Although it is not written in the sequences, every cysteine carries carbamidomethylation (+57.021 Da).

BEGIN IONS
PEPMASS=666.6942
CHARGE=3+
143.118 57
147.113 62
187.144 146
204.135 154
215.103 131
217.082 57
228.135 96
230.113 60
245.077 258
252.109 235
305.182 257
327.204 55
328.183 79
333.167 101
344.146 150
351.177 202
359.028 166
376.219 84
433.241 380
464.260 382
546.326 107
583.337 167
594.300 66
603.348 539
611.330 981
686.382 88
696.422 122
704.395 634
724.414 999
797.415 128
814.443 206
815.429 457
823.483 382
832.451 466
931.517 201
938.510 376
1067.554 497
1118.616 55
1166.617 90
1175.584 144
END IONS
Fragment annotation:
147.113	y1
204.135	y2
305.182	y3
376.219	y4
433.241	y5
546.326	y6
603.348	y7
704.395	y8
832.451	y9
931.517	y10
1175.584	y12
252.109	b2
351.177	b3
464.260	b4
611.330	b5
724.414	b6
823.483	b7
938.510	b8
1067.554	b9
1166.617	b10
686.382	y8-H2O
814.443	y9-H2O
815.429	y9-NH3
333.167	b3-H2O
594.300	b5-NH3
583.337	a5
696.422	a6
215.103	internal-VD
217.082	internal-DE-CO
228.135	internal-VQ
230.113	internal-QT
245.077	internal-DE
327.204	internal-NVL
344.146	internal-VDE
Peptide: HNVLFIVDEVQTGLGATGK
Conf.: 99%
Not ruled out: none
Modifications: none
Chemical formula: C89H144N24O28
Theoretical neutral mass: 1997.0582 Da
Share of listed intensity explained: 94%
Backbone bonds with an ion: 17 of 18
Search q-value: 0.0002
Measured neutral mass: 1997.061 Da
Residues whose order the peaks leave open: H1-N2

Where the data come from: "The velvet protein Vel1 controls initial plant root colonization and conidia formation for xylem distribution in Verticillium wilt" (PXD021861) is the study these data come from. The biological material was derived from Verticillium dahliae JR2. Experimental condition: strain: JR2; material: mycelium; medium: potato dextrose medium; time: 72 h growth; extract: GFP-Trap affinity pull-down. Protein digestion was performed with trypsin. The instrument in this experiment was Q Exactive HF. Processing: isotope clusters collapsed and converted to charge 1; other peaks left as measured.